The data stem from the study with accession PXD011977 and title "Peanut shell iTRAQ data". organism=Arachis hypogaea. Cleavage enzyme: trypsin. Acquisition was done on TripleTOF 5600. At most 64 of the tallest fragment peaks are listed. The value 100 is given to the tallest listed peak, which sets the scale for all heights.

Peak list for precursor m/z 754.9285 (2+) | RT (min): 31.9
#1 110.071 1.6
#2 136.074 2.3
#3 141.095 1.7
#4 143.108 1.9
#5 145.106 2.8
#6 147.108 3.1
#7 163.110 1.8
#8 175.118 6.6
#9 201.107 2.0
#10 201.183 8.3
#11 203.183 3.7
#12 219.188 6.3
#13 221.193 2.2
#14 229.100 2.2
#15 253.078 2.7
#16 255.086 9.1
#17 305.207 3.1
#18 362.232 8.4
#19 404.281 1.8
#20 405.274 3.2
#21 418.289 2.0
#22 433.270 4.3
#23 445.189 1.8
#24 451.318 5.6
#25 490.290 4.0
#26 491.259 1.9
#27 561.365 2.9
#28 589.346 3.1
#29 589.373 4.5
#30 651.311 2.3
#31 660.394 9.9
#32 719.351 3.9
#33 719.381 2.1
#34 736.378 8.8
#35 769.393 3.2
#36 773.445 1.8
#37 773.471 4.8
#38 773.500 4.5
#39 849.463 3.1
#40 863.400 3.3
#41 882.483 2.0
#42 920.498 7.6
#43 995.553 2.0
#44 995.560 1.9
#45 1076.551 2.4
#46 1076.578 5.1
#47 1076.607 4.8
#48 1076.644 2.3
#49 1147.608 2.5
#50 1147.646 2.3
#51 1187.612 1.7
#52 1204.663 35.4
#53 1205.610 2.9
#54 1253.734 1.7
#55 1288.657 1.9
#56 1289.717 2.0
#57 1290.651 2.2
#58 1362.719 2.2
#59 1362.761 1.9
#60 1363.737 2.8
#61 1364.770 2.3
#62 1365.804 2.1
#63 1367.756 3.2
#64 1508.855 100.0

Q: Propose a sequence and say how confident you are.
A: [iTRAQ8plex]-GAGVAIPMFSVR 99%

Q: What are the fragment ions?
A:
175.118,y_1
362.232,b_1
405.274,a_2
433.270,b_2
490.290,b_3
491.259,y_4-17
660.394,b_5
719.351,y_6-17
736.378,y_6
773.471,b_6
849.463,y_7
920.498,y_8
1076.578,y_10
1508.855,precursor

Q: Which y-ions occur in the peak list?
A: y1, y6, y7, y8 and y10.

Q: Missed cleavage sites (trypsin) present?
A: None.

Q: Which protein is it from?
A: 4-alpha-glucanotransferase (Ahy_B06g083622, A0A444YQ95), residues 249 to 260 (not unique: other genes encoding it, 1).